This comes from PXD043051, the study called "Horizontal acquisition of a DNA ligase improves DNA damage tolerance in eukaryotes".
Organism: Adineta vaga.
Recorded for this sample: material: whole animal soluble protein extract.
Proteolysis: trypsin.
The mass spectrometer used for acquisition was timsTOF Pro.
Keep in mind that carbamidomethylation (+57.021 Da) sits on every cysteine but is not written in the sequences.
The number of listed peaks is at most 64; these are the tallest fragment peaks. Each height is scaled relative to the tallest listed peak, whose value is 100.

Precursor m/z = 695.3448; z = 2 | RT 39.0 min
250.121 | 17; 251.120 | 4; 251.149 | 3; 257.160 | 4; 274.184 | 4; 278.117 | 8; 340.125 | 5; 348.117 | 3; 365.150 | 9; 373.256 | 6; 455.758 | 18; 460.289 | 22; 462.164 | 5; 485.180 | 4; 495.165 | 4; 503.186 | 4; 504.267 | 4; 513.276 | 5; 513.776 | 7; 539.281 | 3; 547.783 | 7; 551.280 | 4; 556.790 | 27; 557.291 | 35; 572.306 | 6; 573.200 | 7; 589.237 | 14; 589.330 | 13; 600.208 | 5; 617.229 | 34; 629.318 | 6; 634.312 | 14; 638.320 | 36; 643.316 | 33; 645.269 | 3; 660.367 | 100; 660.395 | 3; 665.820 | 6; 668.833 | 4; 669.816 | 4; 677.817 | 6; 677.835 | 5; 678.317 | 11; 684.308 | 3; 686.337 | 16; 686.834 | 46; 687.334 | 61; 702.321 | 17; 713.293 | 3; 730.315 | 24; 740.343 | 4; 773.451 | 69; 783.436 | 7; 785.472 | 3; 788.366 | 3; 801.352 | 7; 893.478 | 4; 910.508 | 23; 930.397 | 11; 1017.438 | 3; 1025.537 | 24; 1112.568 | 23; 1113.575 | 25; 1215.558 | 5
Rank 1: NYSDHLAESVVR (high)
Precursor error: +4.7 ppm
Cleavages seen: 11 of 11
Specificity: one end was not made by the enzyme
Residues the ladder does not order: none
Labelled peaks: 274.18 y2, 373.26 y3, 460.29 y4, 589.33 y5, 660.37 y6, 773.45 y7, 910.51 y8, 455.76 y8²⁺, 1025.54 y9, 513.28 y9²⁺, 1112.57 y10, 556.79 y10²⁺, 638.32 y11²⁺, 278.12 b2, 365.15 b3, 617.23 b5, 730.32 b6, 801.35 b7, 930.40 b8, 1017.44 b9, 1215.56 b11, 257.16 y2-NH3, 572.31 y5-NH3, 893.48 y8-NH3, 504.27 y9-H2O²⁺, 547.78 y10-H2O²⁺, 629.32 y11-H2O²⁺, 348.12 b3-NH3, 462.16 b4-H2O, 600.21 b5-NH3, 713.29 b6-NH3, 250.12 a2, 589.24 a5, 702.32 a6, 686.34 parent-H2O²⁺, 686.83 parent-NH3²⁺, 251.15 internal-HL, 340.13 internal-SDH, 503.19 internal-YSDH, 557.29 y10²⁺ M+1, 687.33 parent-NH3²⁺ M+1, 1113.58 y10 M+1